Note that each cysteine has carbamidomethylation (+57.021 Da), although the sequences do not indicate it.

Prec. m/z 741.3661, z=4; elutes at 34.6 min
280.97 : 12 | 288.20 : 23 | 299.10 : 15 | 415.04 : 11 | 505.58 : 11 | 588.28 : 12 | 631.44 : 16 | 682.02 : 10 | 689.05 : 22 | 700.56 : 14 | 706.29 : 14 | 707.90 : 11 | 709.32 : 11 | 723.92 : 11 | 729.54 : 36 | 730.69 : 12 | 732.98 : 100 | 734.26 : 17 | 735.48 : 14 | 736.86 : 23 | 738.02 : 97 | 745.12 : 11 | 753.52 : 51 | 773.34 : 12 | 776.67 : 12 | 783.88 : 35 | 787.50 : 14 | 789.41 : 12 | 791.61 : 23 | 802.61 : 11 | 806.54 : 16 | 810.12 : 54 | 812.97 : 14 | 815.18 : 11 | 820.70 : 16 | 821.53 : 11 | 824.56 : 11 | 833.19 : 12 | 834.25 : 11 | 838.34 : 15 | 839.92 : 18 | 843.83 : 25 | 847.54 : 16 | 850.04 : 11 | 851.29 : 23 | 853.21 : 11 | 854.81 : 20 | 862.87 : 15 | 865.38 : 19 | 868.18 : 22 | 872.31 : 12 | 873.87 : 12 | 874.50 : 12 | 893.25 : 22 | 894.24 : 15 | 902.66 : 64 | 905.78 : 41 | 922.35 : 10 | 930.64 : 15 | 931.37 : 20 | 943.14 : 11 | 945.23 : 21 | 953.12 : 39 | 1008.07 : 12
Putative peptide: ATLESKLSDITGQLEDMQERNEDLAR (prob. 0.99)
Mods: none
Molecular formula: C121H204N36O48S
Mass error: +0.1 ppm
Intensity explained: 19%
Bond coverage: 5 of 25
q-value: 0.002
From protein: Myosin-3 (myo-3, P12844)
Taxon: Caenorhabditis elegans
Residues whose order the peaks leave open: A1-I10, E15-R26
Fragment ions: b14^2+ at 729.54, y12^2+ at 753.52, y13^2+ at 810.12, y14^2+ at 873.87, y15^2+ at 902.66, y16^2+ at 953.12

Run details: Species sampled: Caenorhabditis elegans. The sample: strain: N2; genotype: wild type; material: whole worms; time: young adult; extract: amyloid enrichment (water-recovered, NaCl-precipitated insoluble fraction). Protein cleavage by trypsin. Setup: Orbitrap Fusion Lumos, HCD. Fragment m/z values are accurate only to about 0.5.